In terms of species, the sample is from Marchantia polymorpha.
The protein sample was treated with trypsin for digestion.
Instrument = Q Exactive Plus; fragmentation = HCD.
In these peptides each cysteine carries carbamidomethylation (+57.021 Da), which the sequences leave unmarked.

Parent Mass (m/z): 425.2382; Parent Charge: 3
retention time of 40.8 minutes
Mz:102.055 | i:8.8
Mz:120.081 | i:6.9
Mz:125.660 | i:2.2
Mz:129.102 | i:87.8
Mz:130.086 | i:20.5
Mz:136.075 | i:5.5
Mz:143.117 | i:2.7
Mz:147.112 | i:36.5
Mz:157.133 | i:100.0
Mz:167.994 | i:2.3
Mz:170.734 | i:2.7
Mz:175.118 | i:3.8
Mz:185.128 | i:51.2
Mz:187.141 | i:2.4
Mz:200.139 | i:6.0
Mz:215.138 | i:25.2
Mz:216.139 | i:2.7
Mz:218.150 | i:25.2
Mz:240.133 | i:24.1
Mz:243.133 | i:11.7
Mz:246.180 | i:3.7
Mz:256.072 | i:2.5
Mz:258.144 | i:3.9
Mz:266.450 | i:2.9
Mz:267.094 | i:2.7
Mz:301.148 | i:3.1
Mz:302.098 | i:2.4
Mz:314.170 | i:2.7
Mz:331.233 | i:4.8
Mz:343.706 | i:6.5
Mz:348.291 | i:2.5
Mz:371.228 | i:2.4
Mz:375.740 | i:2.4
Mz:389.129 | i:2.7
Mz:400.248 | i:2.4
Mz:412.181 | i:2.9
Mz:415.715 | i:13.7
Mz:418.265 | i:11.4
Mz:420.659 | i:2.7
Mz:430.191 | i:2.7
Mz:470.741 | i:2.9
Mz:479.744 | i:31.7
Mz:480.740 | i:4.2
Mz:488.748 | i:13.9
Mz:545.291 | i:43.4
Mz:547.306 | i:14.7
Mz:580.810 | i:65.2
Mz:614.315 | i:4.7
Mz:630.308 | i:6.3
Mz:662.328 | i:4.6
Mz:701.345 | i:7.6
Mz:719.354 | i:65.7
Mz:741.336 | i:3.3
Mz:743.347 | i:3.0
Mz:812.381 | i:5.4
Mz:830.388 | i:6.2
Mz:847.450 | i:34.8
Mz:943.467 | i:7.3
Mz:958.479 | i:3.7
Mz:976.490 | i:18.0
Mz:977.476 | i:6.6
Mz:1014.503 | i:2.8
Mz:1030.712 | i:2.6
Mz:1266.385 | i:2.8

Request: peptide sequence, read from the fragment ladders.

From precursor m/z 425.2382 and charge 3+, the neutral mass comes to 1272.693 Da.

y ladder, starting at 19.018 for water plus a proton, read from the C-terminus:
y1 147.112: +128.094 = K
y2 218.150: +71.038 = A
y3 331.233: +113.083 = L/I
y4 418.265: +87.032 = S
y5 547.306: +129.041 = E
y6 662.328: +115.022 = D
y7 719.354: +57.026 = G
y8 847.450: +128.096 = K
y9 976.490: +129.040 = E
Last y -> MH+ (whole peptide): 297.21 = an unresolved gap

b ladder (N-terminus first), start = proton (1.007):
b2 185.128: +184.121 = a mass that would fit A + L/I
b 943.467: +758.339 = an unresolved gap
End of the b ladder to MH+ - H2O: 312.22 = an unresolved gap

Across the two ladders, b 185.128 to the complement of y 976.490: 113.09 = L/I

From these steps alone: [184.121 Da]LEKGDESLAK. L is written for L/I.

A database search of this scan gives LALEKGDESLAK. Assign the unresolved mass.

184.121 = LA (calculated 184.121)
Whole peptide: calculated 1272.693 Da, measured 1272.693.

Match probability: 0.99
Marked peaks: 157.13 = a2; 129.10 = y1-H2O; 719.35 = y7; 580.81 = y11(2+); 185.13 = b2; 545.29 = y10(2+); 147.11 = y1; 847.45 = y8; 479.74 = y9-H2O(2+); 215.14 = int(LE-CO); 218.15 = y2; 240.13 = int(EK-H2O); 130.09 = y1-NH3; 976.49 = y9; 547.31 = y5; 488.75 = y9(2+); 415.72 = y8-NH3(2+); 243.13 = int(LE); 418.27 = y4; 102.06 = immonium E; 701.35 = y7-H2O; 943.47 = b9; 200.14 = y2-H2O; 331.23 = y3; 662.33 = y6; 258.14 = int(EK); 958.48 = y9-H2O; 301.15 = int(KGD); 389.13 = int(GDES); 314.17 = int(ALE); 430.19 = int(EKGD); 371.23 = int(LEK); 302.10 = int(GDE)